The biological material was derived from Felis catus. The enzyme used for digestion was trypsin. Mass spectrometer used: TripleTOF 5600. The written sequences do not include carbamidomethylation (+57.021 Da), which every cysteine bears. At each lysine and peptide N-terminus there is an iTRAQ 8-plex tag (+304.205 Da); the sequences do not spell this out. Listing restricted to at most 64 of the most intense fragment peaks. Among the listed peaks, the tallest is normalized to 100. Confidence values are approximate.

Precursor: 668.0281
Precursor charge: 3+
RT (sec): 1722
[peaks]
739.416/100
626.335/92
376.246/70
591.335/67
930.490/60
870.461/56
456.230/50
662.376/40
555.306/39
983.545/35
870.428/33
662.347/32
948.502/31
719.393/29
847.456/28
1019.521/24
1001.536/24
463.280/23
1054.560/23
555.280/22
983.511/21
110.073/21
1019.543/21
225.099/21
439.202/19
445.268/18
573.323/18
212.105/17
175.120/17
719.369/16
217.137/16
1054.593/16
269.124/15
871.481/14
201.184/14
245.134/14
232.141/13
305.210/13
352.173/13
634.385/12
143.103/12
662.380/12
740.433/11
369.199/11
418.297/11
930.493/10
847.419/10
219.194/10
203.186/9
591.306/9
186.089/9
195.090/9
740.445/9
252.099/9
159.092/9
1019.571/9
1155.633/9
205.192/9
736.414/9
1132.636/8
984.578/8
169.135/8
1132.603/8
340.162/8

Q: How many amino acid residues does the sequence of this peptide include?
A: 17 residues long.

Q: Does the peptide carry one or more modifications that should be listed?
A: No, there is none to report.

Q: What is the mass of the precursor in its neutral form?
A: Multiplying (m/z − 1.00728) by 3 gives a neutral mass of 2001.062 Da.

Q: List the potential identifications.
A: ASQAGQTALMLAVSHGR (almost certain, 99%)

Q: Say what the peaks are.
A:
175.12: y1
232.14: y2
369.20: y3
456.23: y4
555.31: y5
626.34: y6
739.42: y7
870.46: y8
983.55: y9
1054.59: y10
1155.63: y11
376.25: b1
463.28: b2
591.34: b3
662.38: b4
719.39: b5
847.46: b6
948.50: b7
1019.54: b8
1132.64: b9
352.17: y3-NH3
439.20: y4-NH3
445.27: b2-H2O
573.32: b3-H2O
930.49: b7-H2O
1001.54: b8-H2O
634.39: a4
662.35: precursor-NH3 3+
217.14: LM-CO internal
225.10: SH internal
245.13: LM internal
110.07: imm(H)
305.21: tag ion

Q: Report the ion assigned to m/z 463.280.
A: Peak at m/z 463.280, assigned b2: the first 2 residues (AS), charge 1+.